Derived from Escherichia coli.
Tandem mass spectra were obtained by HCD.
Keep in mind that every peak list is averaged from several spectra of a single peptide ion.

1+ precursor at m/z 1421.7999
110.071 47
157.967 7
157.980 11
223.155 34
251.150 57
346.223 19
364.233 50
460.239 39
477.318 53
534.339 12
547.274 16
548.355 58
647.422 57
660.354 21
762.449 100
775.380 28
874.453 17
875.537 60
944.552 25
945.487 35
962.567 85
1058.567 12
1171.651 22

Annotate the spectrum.
- 460.239: y4
- 547.274: y5 +S
- 660.354: y6 +L
- 775.380: y7 +D
- 874.453: y8 +V
- 945.487: y9 +A
- 1058.567: y10 +I
- 1171.651: y11 +L
- 251.150: b2 +HI
- 364.233: b3 +L
- 477.318: b4 +I
- 548.355: b5 +A
- 647.422: b6 +V
- 762.449: b7 +D
- 875.537: b8 +L
- 962.567: b9 +S
- 944.552: b9-H2O
- 223.155: a2
- 110.071: imm(H)

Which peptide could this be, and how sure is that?
HILIAVDLSPESK, probability 0.99

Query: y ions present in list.
y4, y5, y6, y7, y8, y9, y10 and y11.